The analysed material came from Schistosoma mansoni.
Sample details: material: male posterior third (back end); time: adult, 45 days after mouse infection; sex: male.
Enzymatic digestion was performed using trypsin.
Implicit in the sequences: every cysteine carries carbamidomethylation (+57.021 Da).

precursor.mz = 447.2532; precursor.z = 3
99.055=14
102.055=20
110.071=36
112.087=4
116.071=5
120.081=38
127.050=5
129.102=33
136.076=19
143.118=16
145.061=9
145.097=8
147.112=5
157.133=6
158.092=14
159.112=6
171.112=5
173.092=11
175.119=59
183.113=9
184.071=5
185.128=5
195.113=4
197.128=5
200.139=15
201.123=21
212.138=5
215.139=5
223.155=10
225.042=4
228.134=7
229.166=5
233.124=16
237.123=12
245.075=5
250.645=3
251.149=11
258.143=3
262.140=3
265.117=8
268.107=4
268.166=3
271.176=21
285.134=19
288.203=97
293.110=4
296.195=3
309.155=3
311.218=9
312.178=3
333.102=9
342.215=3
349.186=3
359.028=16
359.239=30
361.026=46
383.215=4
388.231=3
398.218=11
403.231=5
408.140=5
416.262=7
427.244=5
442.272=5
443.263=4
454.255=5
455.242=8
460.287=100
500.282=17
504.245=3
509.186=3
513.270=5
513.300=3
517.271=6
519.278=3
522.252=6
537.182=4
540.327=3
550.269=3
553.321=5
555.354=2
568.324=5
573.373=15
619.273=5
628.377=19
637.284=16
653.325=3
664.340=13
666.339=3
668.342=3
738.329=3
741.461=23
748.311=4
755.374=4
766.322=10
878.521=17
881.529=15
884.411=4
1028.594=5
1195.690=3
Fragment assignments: 175.12 is y1+ +R | 288.20 is y2+ +L | 403.23 is y3+ +D | 500.28 is y4+ +P | 250.65 is y4++ | 628.38 is y5+ +K | 741.46 is y6+ +I | 878.52 is y7+ +H | 513.30 is y8++ +F | 1195.69 is y10+ +GL | 145.06 is b2+ +GS | 158.09 is y1-NH3+ | 271.18 is y2-NH3+ | 127.05 is b2-H2O+ | 184.07 is b3-H2O+ | 258.14 is SGL internal | 398.22 is LFH internal | 455.24 is GLFH internal | 110.07 is imm(H) | 112.09 is imm(R-NH3) | 120.08 is imm(F)
Candidates:
1) GSGLFHIKPDLR (confidence 99%)
PTMs: none; Monoisotopic mass: 1338.7408 Da; Explained intensity: 35%; Residues the ladder does not order: G1-S2, G3-L4
Likely interfering peptide: KTYEDEITALR, 3+, precursor 446.90. Ions: 359.24 is y3+ | 460.29 is y4+ | 522.25 is b4+ | 573.37 is y5+ | 637.28 is b5+ | 766.32 is b6+